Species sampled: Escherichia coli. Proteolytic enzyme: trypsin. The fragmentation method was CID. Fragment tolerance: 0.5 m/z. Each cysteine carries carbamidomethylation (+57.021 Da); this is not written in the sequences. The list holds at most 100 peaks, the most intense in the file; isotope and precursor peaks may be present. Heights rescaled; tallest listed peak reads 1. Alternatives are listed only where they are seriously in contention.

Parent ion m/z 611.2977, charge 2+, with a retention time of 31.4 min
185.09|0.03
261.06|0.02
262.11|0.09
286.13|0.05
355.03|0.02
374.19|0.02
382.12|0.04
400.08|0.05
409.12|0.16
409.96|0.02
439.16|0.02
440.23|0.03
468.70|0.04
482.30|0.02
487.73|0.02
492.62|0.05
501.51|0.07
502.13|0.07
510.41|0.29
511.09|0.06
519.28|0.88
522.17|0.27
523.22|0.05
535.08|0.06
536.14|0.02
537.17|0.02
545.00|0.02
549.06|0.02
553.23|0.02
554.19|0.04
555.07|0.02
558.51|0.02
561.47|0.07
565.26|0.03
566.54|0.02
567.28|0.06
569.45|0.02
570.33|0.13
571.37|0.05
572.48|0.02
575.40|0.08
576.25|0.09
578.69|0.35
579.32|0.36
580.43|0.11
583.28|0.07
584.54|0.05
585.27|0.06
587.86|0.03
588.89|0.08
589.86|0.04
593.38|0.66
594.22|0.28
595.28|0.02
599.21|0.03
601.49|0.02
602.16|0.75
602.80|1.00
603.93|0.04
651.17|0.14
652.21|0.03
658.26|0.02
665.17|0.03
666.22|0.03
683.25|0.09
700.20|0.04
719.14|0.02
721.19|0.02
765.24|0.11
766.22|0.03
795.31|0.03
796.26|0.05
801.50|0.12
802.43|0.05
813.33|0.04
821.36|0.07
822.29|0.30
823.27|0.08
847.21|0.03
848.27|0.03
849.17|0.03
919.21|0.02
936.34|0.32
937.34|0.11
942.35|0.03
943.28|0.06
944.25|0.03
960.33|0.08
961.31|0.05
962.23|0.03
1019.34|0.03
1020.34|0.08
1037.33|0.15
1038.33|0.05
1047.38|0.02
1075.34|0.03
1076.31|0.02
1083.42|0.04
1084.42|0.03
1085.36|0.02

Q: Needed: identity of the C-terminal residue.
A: R (arginine).

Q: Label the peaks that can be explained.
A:
y2 +SR 262.11
y3 +M(ox) 409.12
y4 +L 522.17
y5 +E 651.17
y6 +N 765.24
y7 +G 822.29
y8 +N 936.34
y9 +T 1037.33
y9++ 519.28
y10++ +L 576.25
b2 +AL 185.09
b3 +T 286.13
b4 +N 400.08
b7 +GNE 700.20
b8 +L 813.33
b9 +M(ox) 960.33
b10 +S 1047.38
y9-NH3 1020.34
b4-H2O 382.12
b5-H2O 439.16
b6-H2O 553.23
b6-NH3 554.19
b7-NH3 683.25
b8-H2O 795.31
b8-NH3 796.26
b9-H2O 942.35
b9-NH3 943.28
p-H2O++ 602.16
y3 M+1 409.96
y4 M+1 523.22
y5 M+1 652.21
y6 M+1 766.22
y7 M+1 823.27
y8 M+1 937.34
b9-NH3 M+1 944.25
b9 M+1 961.31
y9 M+1 1038.33

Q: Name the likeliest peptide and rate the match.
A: ALTNGNELM(ox)SR
ID confidence: 99%

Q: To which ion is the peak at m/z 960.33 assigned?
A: The m/z 960.33 peak is b9, meaning the first 9 residues (ALTNGNELM), charge 1+.

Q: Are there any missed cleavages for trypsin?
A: It has none.

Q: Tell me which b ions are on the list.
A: b2, b3, b4, b7, b8, b9 and b10.

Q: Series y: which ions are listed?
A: y2, y3, y4, y5, y6, y7, y8, y9 and y10.